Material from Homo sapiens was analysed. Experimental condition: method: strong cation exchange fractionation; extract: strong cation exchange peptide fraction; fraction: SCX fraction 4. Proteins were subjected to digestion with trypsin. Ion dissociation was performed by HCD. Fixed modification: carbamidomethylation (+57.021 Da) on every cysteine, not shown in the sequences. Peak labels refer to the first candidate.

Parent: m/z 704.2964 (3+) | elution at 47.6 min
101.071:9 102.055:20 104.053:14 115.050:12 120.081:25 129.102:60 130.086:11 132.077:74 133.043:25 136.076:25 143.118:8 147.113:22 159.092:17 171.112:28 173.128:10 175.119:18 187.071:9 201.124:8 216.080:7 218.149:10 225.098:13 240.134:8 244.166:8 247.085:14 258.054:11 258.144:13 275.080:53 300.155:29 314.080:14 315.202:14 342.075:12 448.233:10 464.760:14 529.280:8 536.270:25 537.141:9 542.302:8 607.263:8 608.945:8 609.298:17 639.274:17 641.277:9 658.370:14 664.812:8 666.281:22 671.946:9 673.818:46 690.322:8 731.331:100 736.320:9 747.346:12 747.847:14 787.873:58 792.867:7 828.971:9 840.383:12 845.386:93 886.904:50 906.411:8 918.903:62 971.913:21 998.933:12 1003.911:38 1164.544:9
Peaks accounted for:
| m/z | ion |
|---|---|
| 175.119 | y1 |
| 448.233 | y3 |
| 658.370 | y5 |
| 464.760 | y7^2 |
| 529.280 | y8^2 |
| 609.298 | y9^2 |
| 673.818 | y10^2 |
| 731.331 | y11^2 |
| 787.873 | y12^2 |
| 845.386 | y13^2 |
| 918.903 | y14^2 |
| 666.281 | y15^3 |
| 275.080 | b2 |
| 537.141 | b4 |
| 664.812 | y10-H2O^2 |
| 886.904 | y14-CH4SO^2 |
| 258.054 | b2-NH3 |
| 247.085 | a2 |
| 102.055 | imm. E |
| 104.053 | imm. M |
| 133.043 | imm. C(cam) |
Sequences that fit:
#1 NCM[+15.9949]DIDECERNPLLCR (strong)
Mods: oxidation on M3
Elemental formula: C81H135N27O31S4
Mass error: -1.3 ppm
Explained intensity: 49%
Bonds covered: 12 of 15
Organism: Homo sapiens
Observed mass: 2109.867 Da
Residues the ladder does not order: R10-N11, P12-L13, L14-C15